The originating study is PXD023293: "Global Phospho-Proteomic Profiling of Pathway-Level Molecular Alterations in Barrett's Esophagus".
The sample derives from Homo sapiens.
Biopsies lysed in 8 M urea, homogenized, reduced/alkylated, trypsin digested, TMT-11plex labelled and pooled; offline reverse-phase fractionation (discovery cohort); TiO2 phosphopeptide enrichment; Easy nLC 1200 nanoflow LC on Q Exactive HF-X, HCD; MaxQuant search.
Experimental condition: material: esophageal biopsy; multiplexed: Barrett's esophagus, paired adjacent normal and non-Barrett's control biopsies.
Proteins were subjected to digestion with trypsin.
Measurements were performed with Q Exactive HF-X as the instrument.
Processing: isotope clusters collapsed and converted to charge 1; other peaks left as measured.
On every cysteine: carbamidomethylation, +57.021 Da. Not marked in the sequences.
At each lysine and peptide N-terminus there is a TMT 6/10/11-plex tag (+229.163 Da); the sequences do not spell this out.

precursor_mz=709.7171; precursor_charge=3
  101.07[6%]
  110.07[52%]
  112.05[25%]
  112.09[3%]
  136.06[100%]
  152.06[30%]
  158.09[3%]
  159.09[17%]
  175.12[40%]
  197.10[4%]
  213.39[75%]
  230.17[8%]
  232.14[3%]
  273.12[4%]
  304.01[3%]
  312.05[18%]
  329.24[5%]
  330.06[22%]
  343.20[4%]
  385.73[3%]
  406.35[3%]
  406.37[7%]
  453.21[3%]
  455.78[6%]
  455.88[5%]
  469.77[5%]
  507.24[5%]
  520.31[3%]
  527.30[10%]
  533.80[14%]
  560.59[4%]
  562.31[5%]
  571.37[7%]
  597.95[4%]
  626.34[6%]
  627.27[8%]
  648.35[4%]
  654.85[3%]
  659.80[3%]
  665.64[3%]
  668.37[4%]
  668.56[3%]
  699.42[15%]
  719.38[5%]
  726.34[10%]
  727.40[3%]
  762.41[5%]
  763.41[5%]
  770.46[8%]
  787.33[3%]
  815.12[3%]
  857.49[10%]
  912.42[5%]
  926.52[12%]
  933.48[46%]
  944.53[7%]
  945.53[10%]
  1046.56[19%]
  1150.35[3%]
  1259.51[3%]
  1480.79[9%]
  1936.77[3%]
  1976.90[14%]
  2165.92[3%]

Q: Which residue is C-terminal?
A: Arginine (R).

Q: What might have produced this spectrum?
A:
#1 VLEQASSHIGNSTQATVR (very strong)

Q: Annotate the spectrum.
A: {"101.07": "imm(Q)", "110.07": "imm(H)", "112.09": "imm(R-NH3)", "158.09": "y_1-NH3", "175.12": "y_1", "230.17": "tag ion", "329.24": "b_1", "571.37": "b_3", "699.42": "b_4", "762.41": "y_7", "770.46": "b_5", "857.49": "b_6", "926.52": "b_7-H2O", "933.48": "y_9", "944.53": "b_7", "1046.56": "y_10"}

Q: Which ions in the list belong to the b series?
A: b1, b3, b4, b5, b6 and b7.